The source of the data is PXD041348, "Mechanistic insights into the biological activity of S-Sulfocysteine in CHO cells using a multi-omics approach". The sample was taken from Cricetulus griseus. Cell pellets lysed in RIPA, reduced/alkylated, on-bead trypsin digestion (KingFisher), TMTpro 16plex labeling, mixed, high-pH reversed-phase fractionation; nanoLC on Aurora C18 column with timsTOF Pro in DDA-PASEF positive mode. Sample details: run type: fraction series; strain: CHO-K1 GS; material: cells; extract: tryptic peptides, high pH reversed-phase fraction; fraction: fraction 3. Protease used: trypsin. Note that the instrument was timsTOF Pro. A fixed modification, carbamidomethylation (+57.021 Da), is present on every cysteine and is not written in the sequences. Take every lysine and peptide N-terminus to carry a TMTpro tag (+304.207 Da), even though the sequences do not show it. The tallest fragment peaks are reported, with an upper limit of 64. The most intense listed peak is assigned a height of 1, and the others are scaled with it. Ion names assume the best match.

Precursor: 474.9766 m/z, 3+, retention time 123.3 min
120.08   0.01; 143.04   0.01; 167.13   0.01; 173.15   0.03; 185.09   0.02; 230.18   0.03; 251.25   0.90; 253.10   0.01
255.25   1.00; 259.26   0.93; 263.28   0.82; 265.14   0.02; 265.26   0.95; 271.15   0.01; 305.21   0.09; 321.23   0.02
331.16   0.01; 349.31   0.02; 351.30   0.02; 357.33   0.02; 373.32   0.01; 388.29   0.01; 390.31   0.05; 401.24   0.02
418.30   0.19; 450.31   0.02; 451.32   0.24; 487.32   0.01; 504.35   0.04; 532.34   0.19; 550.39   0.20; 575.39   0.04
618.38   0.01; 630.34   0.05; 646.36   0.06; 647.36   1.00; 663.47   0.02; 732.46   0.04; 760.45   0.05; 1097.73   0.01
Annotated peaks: 451.32 [y1+] | 550.39 [y2+] | 663.47 [y3+] | 418.30 [b1+] | 532.34 [b2+] | 647.36 [b3+] | 760.45 [b4+] | 630.34 [b3-NH3+] | 390.31 [a1+] | 504.35 [a2+] | 732.46 [a4+] | 305.21 [cleaved tag]
Assignment: LNDLLVK (99%)
Modified residues: only the fixed ones | Elemental formula: C53[13C]14H117N11[15N]4O17 | Precursor error: -1.6 ppm | Intensity explained: 30% | Bonds covered: 6 of 6 | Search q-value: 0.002 | Precursor neutral mass: 1421.908 Da | Order taken from the database: none